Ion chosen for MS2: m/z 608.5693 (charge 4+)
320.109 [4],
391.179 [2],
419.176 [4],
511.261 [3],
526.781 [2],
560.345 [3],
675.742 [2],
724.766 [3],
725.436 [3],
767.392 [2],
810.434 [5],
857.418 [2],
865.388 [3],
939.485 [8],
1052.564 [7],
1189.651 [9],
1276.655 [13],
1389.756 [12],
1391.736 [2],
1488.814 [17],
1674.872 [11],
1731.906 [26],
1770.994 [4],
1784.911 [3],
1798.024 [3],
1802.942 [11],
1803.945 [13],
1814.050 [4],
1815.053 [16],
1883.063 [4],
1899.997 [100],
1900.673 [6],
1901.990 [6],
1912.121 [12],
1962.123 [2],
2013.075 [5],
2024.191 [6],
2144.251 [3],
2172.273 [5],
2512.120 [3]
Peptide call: VCCLLPAGWVLSHLESYKKRE (0.99)
Modifications: none | Error: -2.9 ppm | Bond coverage: 12 of 20 | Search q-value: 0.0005 | Protein: Cytochrome c oxidase subunit 8A, mitochondrial (Cox8a, Q64445) | Species: Mus musculus
Labelled peaks: 560.345 y4, 810.434 y6, 939.485 y7, 1052.564 y8, 526.781 y8(2+), 1276.655 y10, 1389.756 y11, 1488.814 y12, 1674.872 y13, 1731.906 y14, 1802.942 y15, 1899.997 y16, 2013.075 y17, 419.176 b4, 1784.911 y15-H2O, 391.179 a4, 320.109 int. CCL, 511.261 int. PAGWV, 1803.945 y15 M+1

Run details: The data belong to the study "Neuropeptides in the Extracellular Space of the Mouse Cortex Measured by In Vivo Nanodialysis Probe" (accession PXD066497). Sample from Mus musculus. The workflow contained no protease digestion step. The spectra were recorded on timsTOF Pro.